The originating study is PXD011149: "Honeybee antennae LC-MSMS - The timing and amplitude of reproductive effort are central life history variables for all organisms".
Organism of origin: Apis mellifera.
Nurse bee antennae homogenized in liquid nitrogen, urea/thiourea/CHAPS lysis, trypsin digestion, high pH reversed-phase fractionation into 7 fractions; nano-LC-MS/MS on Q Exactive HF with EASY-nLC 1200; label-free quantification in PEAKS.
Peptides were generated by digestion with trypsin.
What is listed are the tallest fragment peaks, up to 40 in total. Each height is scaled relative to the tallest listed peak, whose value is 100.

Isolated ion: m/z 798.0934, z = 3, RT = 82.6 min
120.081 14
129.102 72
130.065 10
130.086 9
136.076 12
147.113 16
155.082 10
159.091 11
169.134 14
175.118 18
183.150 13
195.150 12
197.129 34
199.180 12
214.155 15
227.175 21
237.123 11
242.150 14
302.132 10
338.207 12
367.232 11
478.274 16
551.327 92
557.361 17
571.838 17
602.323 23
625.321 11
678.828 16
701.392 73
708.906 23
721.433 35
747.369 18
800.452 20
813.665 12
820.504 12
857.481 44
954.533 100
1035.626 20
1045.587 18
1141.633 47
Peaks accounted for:
| m/z | ion |
|---|---|
| 175.118 | y1 |
| 602.323 | y5 |
| 701.392 | y6 |
| 857.481 | y8 |
| 954.533 | y9 |
| 197.129 | b2 |
| 169.134 | a2 |
| 367.232 | int. PVLG |
| 159.091 | immonium W |
First choice: VPVLGLGTWQSADNPGVVEQAVR (90%)
PTMs: none | Error: +1.6 ppm | Bonds covered: 6 of 22 | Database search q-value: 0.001 | Species: Apis mellifera | Precursor neutral mass: 2391.258 Da